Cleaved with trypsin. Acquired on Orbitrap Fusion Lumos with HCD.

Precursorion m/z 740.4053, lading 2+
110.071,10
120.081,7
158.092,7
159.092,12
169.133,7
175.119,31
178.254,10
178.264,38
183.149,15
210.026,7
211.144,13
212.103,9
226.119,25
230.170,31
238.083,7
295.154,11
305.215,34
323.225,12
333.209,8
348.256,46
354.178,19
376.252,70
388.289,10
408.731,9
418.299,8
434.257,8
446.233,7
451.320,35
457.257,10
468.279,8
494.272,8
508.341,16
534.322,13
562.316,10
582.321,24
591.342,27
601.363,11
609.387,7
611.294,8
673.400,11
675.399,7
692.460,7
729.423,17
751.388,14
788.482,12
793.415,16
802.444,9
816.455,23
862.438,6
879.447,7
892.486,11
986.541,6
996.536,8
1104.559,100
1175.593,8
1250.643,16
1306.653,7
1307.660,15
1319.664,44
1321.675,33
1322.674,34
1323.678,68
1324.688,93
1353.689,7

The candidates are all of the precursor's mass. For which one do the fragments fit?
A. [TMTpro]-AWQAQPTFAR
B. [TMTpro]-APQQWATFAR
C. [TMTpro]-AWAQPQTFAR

B, i.e. [TMTpro]-APQQWATFAR. Matching the b and y ions to the spectrum gives 5 for A, 9 for B and 5 for C.

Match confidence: almost certain
Peak annotations:
175.119	y1
494.272	y4
751.388	y6
879.447	y7
1104.559	y9
376.252	b1
601.363	b3
729.423	b4
986.541	b6
158.092	y1-NH3
348.256	a1
354.178	internal PQQ
611.294	internal PQQWA
120.081	imm. F
159.092	imm. W
305.215	whole tag